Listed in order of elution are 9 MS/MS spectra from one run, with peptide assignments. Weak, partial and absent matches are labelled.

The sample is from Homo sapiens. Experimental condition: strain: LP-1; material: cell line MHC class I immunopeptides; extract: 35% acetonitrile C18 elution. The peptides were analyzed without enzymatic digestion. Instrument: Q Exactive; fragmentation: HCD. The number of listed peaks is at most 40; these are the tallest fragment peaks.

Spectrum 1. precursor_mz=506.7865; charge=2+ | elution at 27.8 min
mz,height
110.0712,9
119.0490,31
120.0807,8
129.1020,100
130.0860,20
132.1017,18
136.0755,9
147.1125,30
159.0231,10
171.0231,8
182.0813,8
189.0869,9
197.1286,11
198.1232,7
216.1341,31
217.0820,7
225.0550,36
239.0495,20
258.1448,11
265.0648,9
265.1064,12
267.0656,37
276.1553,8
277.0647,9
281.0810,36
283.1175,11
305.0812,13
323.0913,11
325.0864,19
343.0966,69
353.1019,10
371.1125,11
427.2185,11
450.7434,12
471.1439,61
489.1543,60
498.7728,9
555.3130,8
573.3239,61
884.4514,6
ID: LGPTAPSLEK
Posterior probability: 80%
Other candidates: [Gln->pyro-Glu]-QLSKPSLEK, probability 5%
The fragments do not clearly separate these candidates.
Measured neutral mass: 1011.558 Da
What each peak is for the leading candidate: 129.1020 (y1-H2O); 573.3239 (y5); 147.1125 (y1); 130.0860 (y1-NH3); 258.1448 (y2-H2O); 276.1553 (y2); 555.3130 (y5-H2O)

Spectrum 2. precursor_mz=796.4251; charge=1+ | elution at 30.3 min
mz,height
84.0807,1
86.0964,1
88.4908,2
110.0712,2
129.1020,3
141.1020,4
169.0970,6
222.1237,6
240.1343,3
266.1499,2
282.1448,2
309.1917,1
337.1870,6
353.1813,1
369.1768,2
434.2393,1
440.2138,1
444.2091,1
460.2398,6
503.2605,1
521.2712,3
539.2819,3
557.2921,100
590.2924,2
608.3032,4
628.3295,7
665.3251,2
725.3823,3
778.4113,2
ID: APAPPSSGL
Posterior probability: 90%
Elemental formula: C35H57N9O12
Precursor error: +6.5 ppm
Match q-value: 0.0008
Measured neutral mass: 795.418 Da
What each peak is: 557.2921 (y6); 628.3295 (y7); 169.0970 (b2); 337.1870 (b4); 460.2398 (y5); 608.3032 (b7); 141.1020 (a2); 539.2819 (y6-H2O); 521.2712 (b6); 725.3823 (y8); 240.1343 (b3); 282.1448 (int. PPS); 590.2924 (b7-H2O); 266.1499 (int. PAP); 778.4113 (precursor-H2O); 369.1768 (int. PPSS); 665.3251 (b8); 86.0964 (L/I immonium); 503.2605 (b6-H2O); 434.2393 (b5); 309.1917 (a4); 353.1813 (int. APPS)

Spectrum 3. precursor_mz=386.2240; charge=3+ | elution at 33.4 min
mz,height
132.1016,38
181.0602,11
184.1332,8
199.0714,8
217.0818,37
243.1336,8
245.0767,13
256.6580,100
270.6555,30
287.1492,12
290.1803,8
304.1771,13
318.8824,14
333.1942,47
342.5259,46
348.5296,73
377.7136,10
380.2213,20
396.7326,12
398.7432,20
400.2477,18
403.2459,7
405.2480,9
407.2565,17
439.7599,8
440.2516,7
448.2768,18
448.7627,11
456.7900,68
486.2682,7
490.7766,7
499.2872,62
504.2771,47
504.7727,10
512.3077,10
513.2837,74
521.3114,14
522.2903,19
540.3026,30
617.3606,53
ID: FRVHIRSEL
Posterior probability: 99%
Elemental formula: C52H85N17O13
Precursor error: -1.0 ppm
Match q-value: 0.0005
Measured neutral mass: 1155.650 Da
What each peak is: 513.2837 (b8++); 617.3606 (y5); 504.2771 (y4); 132.1016 (y1); 217.0818 (int. SE); 270.6555 (b4++); 540.3026 (b4); 380.2213 (precursor-H2O+++); 522.2903 (b4-H2O); 304.1771 (b2); 287.1492 (b2-NH3); 396.7326 (b6-NH3++); 448.7627 (b7++); 512.3077 (a4); 377.7136 (y6++); 504.7727 (b8-NH3++); 405.2480 (b6++); 439.7599 (b7-H2O++); 199.0714 (int. SE-H2O); 243.1336 (y2-H2O); 440.2516 (b7-NH3++); 486.2682 (y4-H2O); 403.2459 (b3)

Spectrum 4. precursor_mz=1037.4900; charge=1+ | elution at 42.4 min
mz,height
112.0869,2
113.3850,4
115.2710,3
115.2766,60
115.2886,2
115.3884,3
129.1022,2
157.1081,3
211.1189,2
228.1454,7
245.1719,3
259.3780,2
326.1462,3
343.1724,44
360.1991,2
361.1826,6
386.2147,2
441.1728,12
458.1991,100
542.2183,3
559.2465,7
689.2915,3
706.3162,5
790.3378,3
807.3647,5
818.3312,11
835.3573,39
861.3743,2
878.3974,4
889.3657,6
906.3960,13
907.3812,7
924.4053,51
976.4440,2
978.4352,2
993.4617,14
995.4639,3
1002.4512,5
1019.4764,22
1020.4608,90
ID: RADDTFEAL
Posterior probability: 99%
Elemental formula: C44H68N12O17
Precursor error: +0.2 ppm
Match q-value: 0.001
Measured neutral mass: 1036.483 Da
What each peak is: 458.1991 (b4); 1020.4608 (precursor-NH3); 343.1724 (b3); 835.3573 (b7); 1019.4764 (precursor-H2O); 906.3960 (b8); 441.1728 (b4-NH3); 818.3312 (b7-NH3); 559.2465 (b5); 228.1454 (b2); 889.3657 (b8-NH3); 706.3162 (b6); 807.3647 (a7); 878.3974 (a8); 542.2183 (b5-NH3); 689.2915 (b6-NH3); 112.0869 (R-NH3 immonium)

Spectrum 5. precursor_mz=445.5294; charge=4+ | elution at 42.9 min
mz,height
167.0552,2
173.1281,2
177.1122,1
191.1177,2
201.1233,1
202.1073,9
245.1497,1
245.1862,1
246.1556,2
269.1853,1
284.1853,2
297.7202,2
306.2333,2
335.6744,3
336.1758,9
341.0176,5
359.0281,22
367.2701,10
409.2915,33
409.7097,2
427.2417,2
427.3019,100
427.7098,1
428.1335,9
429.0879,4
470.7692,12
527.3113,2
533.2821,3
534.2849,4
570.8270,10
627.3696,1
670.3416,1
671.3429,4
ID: KIKGVISIPRLQAEAR
Posterior probability: 90%
Elemental formula: C79H143N25O21
Precursor error: -0.3 ppm
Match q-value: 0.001
Measured neutral mass: 1778.088 Da
What each peak is: 427.3019 (b4); 409.2915 (b4-H2O); 470.7692 (y8++); 570.8270 (y10++); 246.1556 (y2); 527.3113 (y9++); 173.1281 (int. IS-CO); 627.3696 (y11++); 201.1233 (int. IS)

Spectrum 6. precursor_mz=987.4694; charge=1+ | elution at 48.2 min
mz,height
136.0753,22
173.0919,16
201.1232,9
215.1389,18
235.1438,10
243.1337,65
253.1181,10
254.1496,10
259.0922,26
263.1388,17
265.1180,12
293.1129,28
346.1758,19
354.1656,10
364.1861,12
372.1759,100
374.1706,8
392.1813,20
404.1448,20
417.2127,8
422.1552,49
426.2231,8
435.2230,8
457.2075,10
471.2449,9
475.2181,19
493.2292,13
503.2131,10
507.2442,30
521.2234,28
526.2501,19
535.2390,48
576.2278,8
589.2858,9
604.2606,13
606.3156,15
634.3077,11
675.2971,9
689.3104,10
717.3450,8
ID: IEEYVTAY
Posterior probability: 99%
Elemental formula: C46H66N8O16
Precursor error: +2.5 ppm
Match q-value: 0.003
Measured neutral mass: 986.462 Da
What each peak is: 372.1759 (b3); 243.1337 (b2); 422.1552 (int. EEY); 535.2390 (b4); 507.2442 (a4); 521.2234 (int. EEYV); 136.0753 (Y immonium); 392.1813 (int. EYV); 404.1448 (int. EEY-H2O); 346.1758 (int. YVT-H2O); 215.1389 (a2); 606.3156 (a5); 493.2292 (int. EYVT); 364.1861 (int. YVT); 634.3077 (b5); 354.1656 (y3); 253.1181 (y2); 717.3450 (b6-H2O); 435.2230 (y4-H2O); 374.1706 (int. EYV-H2O)

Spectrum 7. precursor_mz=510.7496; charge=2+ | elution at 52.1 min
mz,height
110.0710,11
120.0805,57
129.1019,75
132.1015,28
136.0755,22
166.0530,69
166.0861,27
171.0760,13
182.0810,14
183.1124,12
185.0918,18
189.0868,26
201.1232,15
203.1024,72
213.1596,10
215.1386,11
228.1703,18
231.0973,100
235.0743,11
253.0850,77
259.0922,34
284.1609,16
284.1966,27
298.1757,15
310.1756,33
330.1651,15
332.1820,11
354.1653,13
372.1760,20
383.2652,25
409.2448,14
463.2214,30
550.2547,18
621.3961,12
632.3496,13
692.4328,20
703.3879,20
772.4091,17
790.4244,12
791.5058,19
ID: EEIVSPLSM[Oxidation]
Posterior probability: 99%
Elemental formula: C43H73N9O17S
Precursor error: +0.1 ppm
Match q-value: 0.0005
Measured neutral mass: 1019.485 Da
What each peak is: 231.0973 (a2); 253.0850 (y2); 166.0530 (y1); 259.0922 (b2); 463.2214 (y4); 189.0868 (y2-CH4SO); 372.1760 (b3); 550.2547 (y5); 284.1609 (int. VSP); 298.1757 (int. SPL); 354.1653 (b3-H2O); 235.0743 (y2-H2O)
Likely also present: TEVAIVVKY (2+), giving 182.0810 (y1); 310.1756 (y2); 330.1651 (b3); 409.2448 (y3); 621.3961 (y5); 692.4328 (y6); 791.5058 (y7)

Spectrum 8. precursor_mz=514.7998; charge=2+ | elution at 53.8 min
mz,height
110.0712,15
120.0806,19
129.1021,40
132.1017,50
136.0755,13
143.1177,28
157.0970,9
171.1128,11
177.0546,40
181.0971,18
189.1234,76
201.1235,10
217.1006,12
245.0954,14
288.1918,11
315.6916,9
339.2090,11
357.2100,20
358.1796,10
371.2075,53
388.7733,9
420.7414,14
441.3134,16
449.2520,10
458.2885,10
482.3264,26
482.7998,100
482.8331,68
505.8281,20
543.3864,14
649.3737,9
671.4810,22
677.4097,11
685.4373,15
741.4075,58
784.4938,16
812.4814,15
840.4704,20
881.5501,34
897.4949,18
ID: M[Oxidation]PVRLQVGL
Posterior probability: 99%
Elemental formula: C45H81N13O12S
Precursor error: +0.2 ppm
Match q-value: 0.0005
Measured neutral mass: 1027.585 Da
What each peak is: 482.7998 (precursor-CH4SO++); 189.1234 (y2); 741.4075 (b6); 371.2075 (b6++); 132.1017 (y1); 129.1021 (int. VG-CO); 881.5501 (y8); 840.4704 (b7); 181.0971 (b2-CH4SO); 897.4949 (b8); 812.4814 (a7); 685.4373 (y6); 420.7414 (b7++); 245.0954 (b2); 217.1006 (a2); 677.4097 (b6-CH4SO); 288.1918 (y3); 171.1128 (y2-H2O); 449.2520 (b8++); 157.0970 (int. VG)

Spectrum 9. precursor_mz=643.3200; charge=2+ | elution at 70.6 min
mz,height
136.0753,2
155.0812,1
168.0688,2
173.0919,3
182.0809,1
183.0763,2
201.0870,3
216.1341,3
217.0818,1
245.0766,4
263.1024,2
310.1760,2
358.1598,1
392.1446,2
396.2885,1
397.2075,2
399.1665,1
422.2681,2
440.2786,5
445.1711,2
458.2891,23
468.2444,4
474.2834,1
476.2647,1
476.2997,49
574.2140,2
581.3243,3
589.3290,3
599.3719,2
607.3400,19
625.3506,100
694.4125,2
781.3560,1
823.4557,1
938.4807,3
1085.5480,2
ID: EAFDELLASKY
Posterior probability: 90%
Elemental formula: C59H88N12O20
Precursor error: +1.3 ppm
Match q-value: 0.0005
Measured neutral mass: 1284.625 Da
What each peak is: 468.2444 (y4); 173.0919 (a2); 581.3243 (y5); 938.4807 (y8); 201.0870 (b2); 397.2075 (y3); 574.2140 (b5-H2O); 1085.5480 (y9); 136.0753 (Y immonium); 445.1711 (b4-H2O); 694.4125 (y6); 310.1760 (y2); 183.0763 (b2-H2O); 823.4557 (y7); 182.0809 (y1)